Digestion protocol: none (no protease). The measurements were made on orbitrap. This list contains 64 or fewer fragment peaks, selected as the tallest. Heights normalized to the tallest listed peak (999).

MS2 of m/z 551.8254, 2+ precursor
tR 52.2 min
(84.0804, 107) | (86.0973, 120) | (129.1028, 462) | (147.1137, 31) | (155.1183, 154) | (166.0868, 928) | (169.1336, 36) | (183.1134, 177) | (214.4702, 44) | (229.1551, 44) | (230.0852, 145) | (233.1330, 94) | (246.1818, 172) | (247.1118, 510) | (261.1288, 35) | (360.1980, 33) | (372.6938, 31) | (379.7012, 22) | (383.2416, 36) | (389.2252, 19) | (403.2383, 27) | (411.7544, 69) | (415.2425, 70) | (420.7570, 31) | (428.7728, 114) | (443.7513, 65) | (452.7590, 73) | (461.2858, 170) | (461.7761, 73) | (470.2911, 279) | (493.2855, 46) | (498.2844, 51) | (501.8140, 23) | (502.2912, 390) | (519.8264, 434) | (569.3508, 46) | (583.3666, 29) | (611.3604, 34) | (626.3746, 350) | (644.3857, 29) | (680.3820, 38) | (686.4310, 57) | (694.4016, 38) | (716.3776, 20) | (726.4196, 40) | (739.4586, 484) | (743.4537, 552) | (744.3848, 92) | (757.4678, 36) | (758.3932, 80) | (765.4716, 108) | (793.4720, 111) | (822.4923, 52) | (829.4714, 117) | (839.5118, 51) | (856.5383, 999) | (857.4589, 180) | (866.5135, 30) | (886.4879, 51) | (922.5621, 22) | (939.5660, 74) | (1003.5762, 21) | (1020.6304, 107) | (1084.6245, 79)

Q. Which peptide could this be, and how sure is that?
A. VM(+15.99)LGGRNIKV
Conf.: 0.99
Other candidates: nothing close

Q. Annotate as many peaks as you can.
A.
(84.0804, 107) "imm K-17" | (86.0973, 120) "imm L/I" | (129.1028, 462) "?" | (147.1137, 31) "?" | (155.1183, 154) "?" | (166.0868, 928) "?" | (169.1336, 36) "?" | (183.1134, 177) "b2-64" | (214.4702, 44) "?" | (229.1551, 44) "y2-17" | (230.0852, 145) "?" | (233.1330, 94) "?" | (246.1818, 172) "y2" | (247.1118, 510) "b2" | (261.1288, 35) "?" | (360.1980, 33) "b3" | (372.6938, 31) "b7(2+)" | (379.7012, 22) "?" | (383.2416, 36) "?" | (389.2252, 19) "?" | (403.2383, 27) "?" | (411.7544, 69) "?" | (415.2425, 70) "?" | (420.7570, 31) "?" | (428.7728, 114) "y8(2+)" | (443.7513, 65) "?" | (452.7590, 73) "?" | (461.2858, 170) "?" | (461.7761, 73) "?" | (470.2911, 279) "y9-64(2+)" | (493.2855, 46) "b9(2+)" | (498.2844, 51) "?" | (501.8140, 23) "?" | (502.2912, 390) "y9(2+)" | (519.8264, 434) "precursor-64(2+)" | (569.3508, 46) "?" | (583.3666, 29) "?" | (611.3604, 34) "?" | (626.3746, 350) "?" | (644.3857, 29) "?" | (680.3820, 38) "b7-64" | (686.4310, 57) "y6" | (694.4016, 38) "?" | (716.3776, 20) "?" | (726.4196, 40) "?" | (739.4586, 484) "?" | (743.4537, 552) "y7" | (744.3848, 92) "b7" | (757.4678, 36) "?" | (758.3932, 80) "?" | (765.4716, 108) "?" | (793.4720, 111) "b8-64" | (822.4923, 52) "?" | (829.4714, 117) "?" | (839.5118, 51) "y8-17" | (856.5383, 999) "y8" | (857.4589, 180) "?" | (866.5135, 30) "?" | (886.4879, 51) "?" | (922.5621, 22) "?" | (939.5660, 74) "?" | (1003.5762, 21) "y9" | (1020.6304, 107) "?" | (1084.6245, 79) "?"

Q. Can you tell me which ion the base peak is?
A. m/z 856.5383 is due to y8, that is, the last 8 residues (LGGRNIKV), charge 1+.

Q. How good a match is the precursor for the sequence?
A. Against the calculated m/z of 551.8237, the error is +3.1 ppm.

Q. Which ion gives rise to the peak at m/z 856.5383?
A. It is y8 at m/z 856.5383: the last 8 residues (LGGRNIKV), charge 1+.

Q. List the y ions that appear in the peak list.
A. y2, y6, y7, y8 and y9.